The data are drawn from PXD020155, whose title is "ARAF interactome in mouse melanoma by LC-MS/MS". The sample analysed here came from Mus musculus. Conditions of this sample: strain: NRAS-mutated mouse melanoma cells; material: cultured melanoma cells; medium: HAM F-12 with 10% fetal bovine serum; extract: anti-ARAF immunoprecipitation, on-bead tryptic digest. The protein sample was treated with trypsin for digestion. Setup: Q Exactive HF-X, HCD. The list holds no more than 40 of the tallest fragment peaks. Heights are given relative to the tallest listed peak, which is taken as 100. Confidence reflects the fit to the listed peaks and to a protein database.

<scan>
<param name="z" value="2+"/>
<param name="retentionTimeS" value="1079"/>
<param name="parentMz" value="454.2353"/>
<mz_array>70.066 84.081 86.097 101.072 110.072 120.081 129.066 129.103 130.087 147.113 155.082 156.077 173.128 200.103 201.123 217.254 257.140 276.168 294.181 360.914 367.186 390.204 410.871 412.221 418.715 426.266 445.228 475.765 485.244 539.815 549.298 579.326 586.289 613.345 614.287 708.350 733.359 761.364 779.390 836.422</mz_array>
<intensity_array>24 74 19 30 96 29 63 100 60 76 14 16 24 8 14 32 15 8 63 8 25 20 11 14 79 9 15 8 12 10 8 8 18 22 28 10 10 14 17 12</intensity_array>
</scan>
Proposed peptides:
1. AGAEREFK 99%
Modifications: none
Mass error: +0.1 ppm
Explained intensity: 65%
Identified fragments:
84.081 → Imm-K-NH3
101.072 → a(2)
120.081 → Imm-F
129.066 → b(2)
129.103 → y(1)-H2O
130.087 → y(1)-NH3
147.113 → y(1)
200.103 → b(3)
276.168 → y(2)-H2O
294.181 → y(2)
390.204 → y(6)++
418.715 → y(7)++
445.228 → p-H2O++
485.244 → b(5)
579.326 → y(4)
614.287 → b(6)
733.359 → a(7)
761.364 → b(7)
779.390 → y(6)
836.422 → y(7)